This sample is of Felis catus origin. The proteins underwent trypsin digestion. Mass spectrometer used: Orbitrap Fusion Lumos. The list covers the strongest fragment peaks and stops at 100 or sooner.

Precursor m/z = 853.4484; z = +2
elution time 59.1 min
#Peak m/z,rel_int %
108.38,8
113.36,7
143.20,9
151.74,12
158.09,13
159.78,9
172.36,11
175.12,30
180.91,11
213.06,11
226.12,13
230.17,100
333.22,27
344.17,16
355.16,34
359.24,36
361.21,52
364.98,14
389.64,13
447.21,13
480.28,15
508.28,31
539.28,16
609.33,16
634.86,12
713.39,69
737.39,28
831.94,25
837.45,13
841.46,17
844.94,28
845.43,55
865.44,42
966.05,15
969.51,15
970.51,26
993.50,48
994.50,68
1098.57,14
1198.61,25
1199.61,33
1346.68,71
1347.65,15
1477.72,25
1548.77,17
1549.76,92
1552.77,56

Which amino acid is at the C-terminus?
The residue is arginine (R).

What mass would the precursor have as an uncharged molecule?
Taking the proton mass 1.00728 off the m/z and then multiplying by 2 gives 1704.882 Da.

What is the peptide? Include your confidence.
#1 [TMT6plex]-MFTQQQPQELAR - 0.99

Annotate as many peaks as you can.
y_1-NH3+ 158.09; y_1+ 175.12; cleaved tag 230.17; a_1+ 333.22; PQE internal 355.16; y_3+ 359.24; b_1+ 361.21; a_2+ 480.28; b_2+ 508.28; PQELA internal 539.28; b_3+ 609.33; y_6+ 713.39; b_4+ 737.39; a_5+ 837.45; y_7+ 841.46; prec-NH3++ 844.94; b_5+ 865.44; y_8+ 969.51; b_6+ 993.50; y_10+ 1198.61; y_10+ iso1 1199.61; b_9+ 1347.65

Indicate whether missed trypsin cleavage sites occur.
Missed cleavages: none.

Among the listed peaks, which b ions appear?
b1, b2, b3, b4, b5, b6 and b9.